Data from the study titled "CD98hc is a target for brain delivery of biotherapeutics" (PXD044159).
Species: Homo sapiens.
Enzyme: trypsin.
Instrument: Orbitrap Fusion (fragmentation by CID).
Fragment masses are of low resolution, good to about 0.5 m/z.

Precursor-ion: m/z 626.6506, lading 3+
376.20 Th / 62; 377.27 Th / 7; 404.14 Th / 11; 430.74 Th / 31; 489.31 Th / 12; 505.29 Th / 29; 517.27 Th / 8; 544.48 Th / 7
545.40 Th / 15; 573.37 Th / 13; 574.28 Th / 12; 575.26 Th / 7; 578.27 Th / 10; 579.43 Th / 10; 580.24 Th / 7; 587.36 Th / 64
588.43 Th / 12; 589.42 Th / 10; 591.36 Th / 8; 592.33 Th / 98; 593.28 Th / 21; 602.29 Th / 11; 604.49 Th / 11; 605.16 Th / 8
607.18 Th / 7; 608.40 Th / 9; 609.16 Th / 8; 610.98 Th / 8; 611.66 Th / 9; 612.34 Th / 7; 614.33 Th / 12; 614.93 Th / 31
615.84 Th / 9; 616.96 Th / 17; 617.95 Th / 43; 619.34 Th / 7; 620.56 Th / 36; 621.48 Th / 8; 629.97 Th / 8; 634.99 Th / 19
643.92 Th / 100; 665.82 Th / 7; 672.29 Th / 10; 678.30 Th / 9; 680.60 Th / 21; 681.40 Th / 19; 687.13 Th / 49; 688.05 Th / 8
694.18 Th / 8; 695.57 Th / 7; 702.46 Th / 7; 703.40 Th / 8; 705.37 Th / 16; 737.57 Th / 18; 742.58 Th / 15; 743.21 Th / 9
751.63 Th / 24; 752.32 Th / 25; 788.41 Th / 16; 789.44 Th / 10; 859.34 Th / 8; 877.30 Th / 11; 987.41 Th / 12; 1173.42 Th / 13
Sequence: RETDDLEQWISEK(tmt) (99%)
Monoisotopic mass: 1876.9370 Da
Matched intensity: 49%
Backbone bonds with an ion: 6 of 12
Protein's organism: Homo sapiens
Precursor neutral mass: 1876.930 Da
Order not fixed by the main ion series: R1-E7
Marked peaks: 376.20: y1, 377.27: y1+i, 505.29: y2, 578.27: b9-18^2, 587.36: b9^2, 592.33: y3, 593.28: y3+i, 620.56: precursor-18^3, 643.92: b10^2, 678.30: b11-18^2, 687.13: b11^2, 705.37: y4, 752.32: b12^2, 859.34: b7, 987.41: b8, 1173.42: b9